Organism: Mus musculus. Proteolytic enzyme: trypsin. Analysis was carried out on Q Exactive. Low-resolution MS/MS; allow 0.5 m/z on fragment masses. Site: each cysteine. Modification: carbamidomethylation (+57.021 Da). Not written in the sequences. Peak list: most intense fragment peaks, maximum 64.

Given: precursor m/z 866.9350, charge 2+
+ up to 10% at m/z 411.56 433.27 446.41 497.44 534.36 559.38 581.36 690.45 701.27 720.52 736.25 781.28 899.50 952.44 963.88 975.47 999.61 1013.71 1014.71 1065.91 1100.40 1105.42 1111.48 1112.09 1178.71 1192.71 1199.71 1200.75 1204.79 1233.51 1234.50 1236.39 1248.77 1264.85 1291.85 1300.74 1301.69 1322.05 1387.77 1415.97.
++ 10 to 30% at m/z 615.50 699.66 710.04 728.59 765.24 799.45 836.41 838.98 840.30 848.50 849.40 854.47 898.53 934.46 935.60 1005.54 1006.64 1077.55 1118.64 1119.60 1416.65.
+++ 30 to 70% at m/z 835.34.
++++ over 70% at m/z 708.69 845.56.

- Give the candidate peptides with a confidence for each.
  GFLPAEIAVDWTSNGR
Conf.: 99%

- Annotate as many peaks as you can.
  433.27 is y(4) | 534.36 is y(5) | 720.52 is y(6) | 835.34 is y(7) | 934.46 is y(8) | 1005.54 is y(9) | 1118.64 is y(10) | 708.69 is y(13)²⁺ | 765.24 is y(14)²⁺ | 728.59 is b(7) | 799.45 is b(8) | 898.53 is b(9) | 1013.71 is b(10) | 1199.71 is b(11) | 1300.74 is b(12) | 1387.77 is b(13) | 615.50 is b(6) or y(11)-H2O²⁺ | 899.50 is b(9) 13C | 1006.64 is y(9) 13C | 1014.71 is b(10) 13C | 1119.60 is y(10) 13C